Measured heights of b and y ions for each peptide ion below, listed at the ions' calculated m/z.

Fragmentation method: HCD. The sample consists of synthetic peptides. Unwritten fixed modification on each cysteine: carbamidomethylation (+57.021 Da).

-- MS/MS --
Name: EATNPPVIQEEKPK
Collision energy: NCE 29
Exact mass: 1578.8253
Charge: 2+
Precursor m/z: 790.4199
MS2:
1. peak_mz: 147.113 ab: 4.00 assignment: y1
2. peak_mz: 201.087 ab: 10.00 assignment: b2
3. peak_mz: 244.166 ab: 18.99 assignment: y2
4. peak_mz: 302.135 ab: 7.00 assignment: b3
5. peak_mz: 372.261 ab: 5.00 assignment: y3
6. peak_mz: 416.178 ab: 5.00 assignment: b4
7. peak_mz: 501.303 ab: 4.00 assignment: y4
8. peak_mz: 513.230 ab: 2.00 assignment: b5
9. peak_mz: 534.308 ab: 9.00 assignment: y9(2+)
10. peak_mz: 582.835 ab: 100.00 assignment: y10(2+)
11. peak_mz: 630.346 ab: 4.00 assignment: y5
12. peak_mz: 639.856 ab: 5.00 assignment: y11(2+)
13. peak_mz: 690.380 ab: 3.00 assignment: y12(2+)
14. peak_mz: 758.404 ab: 8.00 assignment: y6
15. peak_mz: 822.436 ab: 1.00 assignment: b8
16. peak_mz: 871.488 ab: 11.00 assignment: y7
17. peak_mz: 970.557 ab: 4.00 assignment: y8
18. peak_mz: 1067.609 ab: 34.01 assignment: y9
19. peak_mz: 1164.662 ab: 71.00 assignment: y10
20. peak_mz: 1278.705 ab: 6.00 assignment: y11

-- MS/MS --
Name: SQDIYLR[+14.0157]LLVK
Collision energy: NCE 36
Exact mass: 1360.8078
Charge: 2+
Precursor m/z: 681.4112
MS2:
1. peak_mz: 147.113 ab: 38.99 assignment: y1
2. peak_mz: 216.098 ab: 68.02 assignment: b2
3. peak_mz: 246.181 ab: 24.00 assignment: y2
4. peak_mz: 331.125 ab: 100.00 assignment: b3
5. peak_mz: 359.265 ab: 3.00 assignment: y3
6. peak_mz: 444.209 ab: 9.00 assignment: b4
7. peak_mz: 445.740 ab: 10.00 assignment: b7(2+)
8. peak_mz: 459.810 ab: 2.00 assignment: y7(2+)
9. peak_mz: 472.349 ab: 4.00 assignment: y4
10. peak_mz: 516.352 ab: 9.00 assignment: y8(2+)
11. peak_mz: 573.866 ab: 8.00 assignment: y9(2+)
12. peak_mz: 637.895 ab: 2.00 assignment: y10(2+)
13. peak_mz: 642.466 ab: 13.00 assignment: y5
14. peak_mz: 755.550 ab: 34.01 assignment: y6
15. peak_mz: 890.473 ab: 18.99 assignment: b7
16. peak_mz: 918.614 ab: 91.99 assignment: y7
17. peak_mz: 1003.557 ab: 20.00 assignment: b8
18. peak_mz: 1031.698 ab: 37.99 assignment: y8
19. peak_mz: 1116.641 ab: 31.01 assignment: b9
20. peak_mz: 1146.724 ab: 98.00 assignment: y9
21. peak_mz: 1215.710 ab: 15.00 assignment: b10

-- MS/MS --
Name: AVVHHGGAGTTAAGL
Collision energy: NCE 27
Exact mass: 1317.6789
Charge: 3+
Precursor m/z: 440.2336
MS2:
1. peak_mz: 132.102 ab: 88.72 assignment: y1
2. peak_mz: 171.113 ab: 22.53 assignment: b2
3. peak_mz: 189.123 ab: 100.00 assignment: y2
4. peak_mz: 260.160 ab: 9.86 assignment: y3
5. peak_mz: 365.193 ab: 4.23 assignment: b8(2+)
6. peak_mz: 407.240 ab: 4.23 assignment: b4
7. peak_mz: 444.228 ab: 18.31 assignment: b10(2+)
8. peak_mz: 494.752 ab: 53.52 assignment: b11(2+)
9. peak_mz: 530.270 ab: 59.13 assignment: b12(2+)
10. peak_mz: 544.299 ab: 9.86 assignment: b5
11. peak_mz: 565.789 ab: 29.57 assignment: b13(2+)
12. peak_mz: 594.299 ab: 15.49 assignment: b14(2+)
13. peak_mz: 729.379 ab: 7.04 assignment: b8
14. peak_mz: 786.401 ab: 7.04 assignment: b9
15. peak_mz: 887.448 ab: 7.04 assignment: b10

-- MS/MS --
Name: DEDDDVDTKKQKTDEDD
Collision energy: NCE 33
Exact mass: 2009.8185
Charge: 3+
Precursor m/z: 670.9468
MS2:
1. peak_mz: 134.045 ab: 12.00 assignment: y1
2. peak_mz: 245.077 ab: 62.01 assignment: b2
3. peak_mz: 249.072 ab: 10.00 assignment: y2
4. peak_mz: 360.104 ab: 15.00 assignment: b3
5. peak_mz: 378.114 ab: 3.00 assignment: y3
6. peak_mz: 475.131 ab: 4.00 assignment: b4
7. peak_mz: 489.722 ab: 2.00 assignment: y8(2+)
8. peak_mz: 493.141 ab: 2.00 assignment: y4
9. peak_mz: 553.770 ab: 3.00 assignment: y9(2+)
10. peak_mz: 590.158 ab: 2.00 assignment: b5
11. peak_mz: 594.189 ab: 4.00 assignment: y5
12. peak_mz: 604.294 ab: 18.99 assignment: y10(2+)
13. peak_mz: 661.807 ab: 20.00 assignment: y11(2+)
14. peak_mz: 711.341 ab: 23.00 assignment: y12(2+)
15. peak_mz: 722.284 ab: 7.00 assignment: y6
16. peak_mz: 759.850 ab: 18.01 assignment: b13(2+)
17. peak_mz: 768.855 ab: 25.00 assignment: y13(2+)
18. peak_mz: 817.363 ab: 27.00 assignment: b14(2+)
19. peak_mz: 826.368 ab: 39.99 assignment: y14(2+)
20. peak_mz: 850.342 ab: 6.00 assignment: y7
21. peak_mz: 881.884 ab: 2.00 assignment: b15(2+)
22. peak_mz: 883.882 ab: 100.00 assignment: y15(2+)
23. peak_mz: 939.398 ab: 6.00 assignment: b16(2+)
24. peak_mz: 948.403 ab: 4.00 assignment: y16(2+)
25. peak_mz: 978.437 ab: 9.00 assignment: y8
26. peak_mz: 1106.532 ab: 3.00 assignment: y9
27. peak_mz: 1207.580 ab: 4.00 assignment: y10
28. peak_mz: 1322.607 ab: 3.00 assignment: y11

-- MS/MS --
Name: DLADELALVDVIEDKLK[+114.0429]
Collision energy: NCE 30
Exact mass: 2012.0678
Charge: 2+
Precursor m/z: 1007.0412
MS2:
1. peak_mz: 229.118 ab: 29.00 assignment: b2
2. peak_mz: 261.156 ab: 36.01 assignment: y1
3. peak_mz: 300.155 ab: 20.00 assignment: b3
4. peak_mz: 374.240 ab: 20.00 assignment: y2
5. peak_mz: 415.182 ab: 22.00 assignment: b4
6. peak_mz: 502.335 ab: 30.00 assignment: y3
7. peak_mz: 544.225 ab: 50.00 assignment: b5
8. peak_mz: 617.362 ab: 37.99 assignment: y4
9. peak_mz: 657.309 ab: 42.99 assignment: b6
10. peak_mz: 728.346 ab: 75.00 assignment: b7
11. peak_mz: 746.404 ab: 48.00 assignment: y5
12. peak_mz: 841.430 ab: 42.99 assignment: b8
13. peak_mz: 859.488 ab: 49.00 assignment: y6
14. peak_mz: 892.986 ab: 5.00 assignment: y15(2+)
15. peak_mz: 940.499 ab: 20.00 assignment: b9
16. peak_mz: 958.557 ab: 32.01 assignment: y7
17. peak_mz: 1055.526 ab: 15.00 assignment: b10
18. peak_mz: 1073.584 ab: 100.00 assignment: y8
19. peak_mz: 1172.652 ab: 83.01 assignment: y9
20. peak_mz: 1285.736 ab: 60.99 assignment: y10
21. peak_mz: 1356.773 ab: 52.00 assignment: y11
22. peak_mz: 1469.857 ab: 16.00 assignment: y12

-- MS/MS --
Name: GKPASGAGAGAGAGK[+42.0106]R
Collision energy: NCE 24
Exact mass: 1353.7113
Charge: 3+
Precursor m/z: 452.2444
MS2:
1. peak_mz: 175.119 ab: 2.00 assignment: y1
2. peak_mz: 186.124 ab: 17.00 assignment: b2
3. peak_mz: 201.627 ab: 2.00 assignment: y3(2+)
4. peak_mz: 237.145 ab: 7.00 assignment: y4(2+)
5. peak_mz: 265.656 ab: 18.01 assignment: y5(2+)
6. peak_mz: 301.174 ab: 10.00 assignment: y6(2+)
7. peak_mz: 313.666 ab: 2.00 assignment: b8(2+)
8. peak_mz: 329.685 ab: 8.00 assignment: y7(2+)
9. peak_mz: 345.224 ab: 2.00 assignment: y2
10. peak_mz: 349.185 ab: 5.00 assignment: b9(2+)
11. peak_mz: 365.204 ab: 1.00 assignment: y8(2+)
12. peak_mz: 377.696 ab: 8.00 assignment: b10(2+)
13. peak_mz: 393.714 ab: 1.00 assignment: y9(2+)
14. peak_mz: 402.246 ab: 48.00 assignment: y3
15. peak_mz: 413.214 ab: 5.00 assignment: b11(2+)
16. peak_mz: 441.725 ab: 4.00 assignment: b12(2+)
17. peak_mz: 473.283 ab: 21.00 assignment: y4
18. peak_mz: 498.267 ab: 3.00 assignment: b6
19. peak_mz: 530.305 ab: 100.00 assignment: y5
20. peak_mz: 585.305 ab: 11.00 assignment: y14(2+)
21. peak_mz: 601.342 ab: 14.00 assignment: y6
22. peak_mz: 626.326 ab: 13.00 assignment: b8
23. peak_mz: 658.363 ab: 28.00 assignment: y7
24. peak_mz: 697.363 ab: 13.00 assignment: b9
25. peak_mz: 729.400 ab: 1.00 assignment: y8
26. peak_mz: 754.384 ab: 29.00 assignment: b10
27. peak_mz: 786.422 ab: 2.00 assignment: y9
28. peak_mz: 825.421 ab: 11.00 assignment: b11
29. peak_mz: 882.443 ab: 7.00 assignment: b12